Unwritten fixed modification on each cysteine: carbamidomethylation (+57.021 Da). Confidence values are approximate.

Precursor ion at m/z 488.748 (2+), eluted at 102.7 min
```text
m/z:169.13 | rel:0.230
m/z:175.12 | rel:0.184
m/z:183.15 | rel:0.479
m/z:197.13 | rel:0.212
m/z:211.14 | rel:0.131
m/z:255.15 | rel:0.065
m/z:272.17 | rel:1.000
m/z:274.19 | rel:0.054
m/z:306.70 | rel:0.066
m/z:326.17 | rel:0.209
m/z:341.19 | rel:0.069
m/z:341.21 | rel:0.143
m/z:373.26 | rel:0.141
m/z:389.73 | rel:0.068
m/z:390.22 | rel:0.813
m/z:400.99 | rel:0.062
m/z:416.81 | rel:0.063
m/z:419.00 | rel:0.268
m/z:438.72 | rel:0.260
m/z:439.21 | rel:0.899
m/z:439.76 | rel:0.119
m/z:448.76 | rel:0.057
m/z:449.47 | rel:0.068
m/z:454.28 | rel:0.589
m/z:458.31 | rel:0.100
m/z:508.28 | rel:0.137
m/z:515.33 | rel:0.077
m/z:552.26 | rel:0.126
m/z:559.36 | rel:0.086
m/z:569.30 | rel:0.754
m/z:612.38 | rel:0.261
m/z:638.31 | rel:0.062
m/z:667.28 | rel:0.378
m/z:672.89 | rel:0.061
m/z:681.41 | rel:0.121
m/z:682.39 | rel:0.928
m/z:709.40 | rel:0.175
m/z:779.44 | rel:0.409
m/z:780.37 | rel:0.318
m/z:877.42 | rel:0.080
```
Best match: VPLDLS[Phospho]PR
Confidence: high
Formula: C40H70N11O15P
Monoisotopic mass: 975.4790 Da
Share of listed intensity explained: 77%
Source protein: E3 ubiquitin-protein ligase AMFR (Amfr, Q9R049)
Observed mass: 975.481 Da
Marked peaks:
- 272.17: y2
- 682.39: y6-H3PO4
- 439.21: y7^2
- 390.22: y7-H3PO4^2
- 569.30: y5-H3PO4
- 454.28: y4-H3PO4
- 183.15: int. PL-CO
- 779.44: y7-H3PO4
- 667.28: y5
- 780.37: y6
- 169.13: a2
- 197.13: b2
- 326.17: int. PLD
- 175.12: y1
- 211.14: int. PL
- 552.26: y4
- 439.76: parent-H3PO4^2
- 877.42: y7
- 341.19: y3-H3PO4
- 255.15: y2-NH3

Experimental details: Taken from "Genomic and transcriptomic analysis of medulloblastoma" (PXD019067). Organism(s): Mus musculus. Primary cerebellar neural progenitor cells, trypsin digestion, phosphopeptide analysis; nano-LC (EASY-nLC 1200, PepMap C18, 260 min gradient) on Orbitrap Fusion Lumos, data-dependent HCD MS/MS, label-free; PEAKS Studio 8.5. Experimental condition: material: cerebellar neural progenitor cells (primary culture); extract: phosphopeptides. The digesting enzyme was trypsin.